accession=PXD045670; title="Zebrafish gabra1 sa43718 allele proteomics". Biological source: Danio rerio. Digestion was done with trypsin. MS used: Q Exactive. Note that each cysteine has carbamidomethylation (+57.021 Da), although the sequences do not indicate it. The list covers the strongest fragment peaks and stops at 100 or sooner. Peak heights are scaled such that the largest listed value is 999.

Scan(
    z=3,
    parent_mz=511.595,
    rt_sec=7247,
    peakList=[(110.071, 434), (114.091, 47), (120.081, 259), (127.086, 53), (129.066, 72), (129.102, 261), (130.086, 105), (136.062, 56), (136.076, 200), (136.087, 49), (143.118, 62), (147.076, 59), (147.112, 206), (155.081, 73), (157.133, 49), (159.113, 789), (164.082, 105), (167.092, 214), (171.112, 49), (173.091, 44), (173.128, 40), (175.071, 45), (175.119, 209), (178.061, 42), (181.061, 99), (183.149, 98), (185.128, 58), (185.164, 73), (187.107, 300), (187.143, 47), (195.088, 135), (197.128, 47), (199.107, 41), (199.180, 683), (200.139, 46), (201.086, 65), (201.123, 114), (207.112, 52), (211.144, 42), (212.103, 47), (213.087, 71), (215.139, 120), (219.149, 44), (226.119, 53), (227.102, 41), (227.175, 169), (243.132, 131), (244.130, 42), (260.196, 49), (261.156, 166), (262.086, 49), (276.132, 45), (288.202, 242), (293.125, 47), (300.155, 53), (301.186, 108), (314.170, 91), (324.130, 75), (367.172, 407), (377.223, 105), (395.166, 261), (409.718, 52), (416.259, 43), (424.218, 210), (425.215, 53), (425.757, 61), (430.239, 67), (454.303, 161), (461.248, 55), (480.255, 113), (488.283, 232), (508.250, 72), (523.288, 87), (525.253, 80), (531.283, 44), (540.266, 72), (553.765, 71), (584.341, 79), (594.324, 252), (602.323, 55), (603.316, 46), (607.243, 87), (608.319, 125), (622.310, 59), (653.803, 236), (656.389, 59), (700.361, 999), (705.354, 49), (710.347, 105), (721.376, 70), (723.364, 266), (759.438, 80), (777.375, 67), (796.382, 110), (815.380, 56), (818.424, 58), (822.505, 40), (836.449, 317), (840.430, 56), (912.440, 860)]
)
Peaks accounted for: 175.119 y1; 288.202 y2; 488.283 y4; 700.361 y6; 815.380 y7; 912.440 y8; 525.253 y9(2+); 553.765 y10(2+); 653.803 y12(2+); 710.347 y13(2+); 227.175 b2; 199.180 a2; 314.170 int. LAE; 324.130 int. EGH; 395.166 int. AEGH; 110.071 immonium H
Likeliest peptide: LLAEGHPDPDAELR (confidence 99%)
PTMs: none
Calculated monoisotopic mass: 1531.7631 Da
Intensity explained: 36%
Protein: RNA-binding motif protein 25b (rbm25b, A8DZA0)
Species: Danio rerio
Neutral mass: 1531.763 Da
Order taken from the database: A3-E4, P9-D10, A11-E12
Apparently also in the isolation window: SVIEAVYNK, charge 2, m/z 511.78; its peaks: 147.112 y1; 187.107 b2; 261.156 y2; 424.218 y3; 523.288 y4; 594.324 y5; 723.364 y6; 836.449 y7